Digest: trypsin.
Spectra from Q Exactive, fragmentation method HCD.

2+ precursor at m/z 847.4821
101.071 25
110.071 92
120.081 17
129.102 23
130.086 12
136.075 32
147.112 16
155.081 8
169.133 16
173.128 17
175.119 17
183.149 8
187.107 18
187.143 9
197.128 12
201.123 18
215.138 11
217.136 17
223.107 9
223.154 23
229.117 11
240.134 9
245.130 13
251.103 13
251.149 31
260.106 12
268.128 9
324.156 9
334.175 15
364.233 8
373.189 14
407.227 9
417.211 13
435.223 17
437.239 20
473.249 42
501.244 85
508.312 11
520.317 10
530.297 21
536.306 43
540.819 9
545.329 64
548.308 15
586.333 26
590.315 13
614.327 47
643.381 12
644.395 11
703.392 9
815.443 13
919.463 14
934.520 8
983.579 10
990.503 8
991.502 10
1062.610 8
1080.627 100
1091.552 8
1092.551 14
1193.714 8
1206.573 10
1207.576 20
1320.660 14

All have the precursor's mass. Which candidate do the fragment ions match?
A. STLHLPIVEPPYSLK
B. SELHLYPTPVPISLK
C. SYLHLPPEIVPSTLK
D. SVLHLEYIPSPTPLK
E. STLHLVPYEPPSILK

C, i.e. SYLHLPPEIVPSTLK. Matched b and y fragment ions: 1 for A, 1 for B, 10 for C, 2 for D and 1 for E.

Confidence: near certain
Peak labels:
- 110.07: H immonium
- 129.10: y1-H2O
- 130.09: y1-NH3
- 136.08: Y immonium
- 147.11: y1
- 169.13: int(VP-CO)
- 187.14: int(TL-CO)
- 197.13: int(VP)
- 215.14: int(TL)
- 223.11: a2
- 223.15: int(LH-CO)
- 251.10: b2
- 251.15: int(LH)
- 324.16: int(PPE)
- 364.23: int(LHL)
- 437.24: int(LPPE)
- 473.25: a4
- 501.24: b4
- 536.31: int(PPEIV)
- 540.82: y10^2
- 545.33: y5
- 586.33: a5
- 614.33: b5
- 644.40: y6
- 919.46: b8-H2O
- 983.58: y9
- 1062.61: y10-H2O
- 1080.63: y10
- 1193.71: y11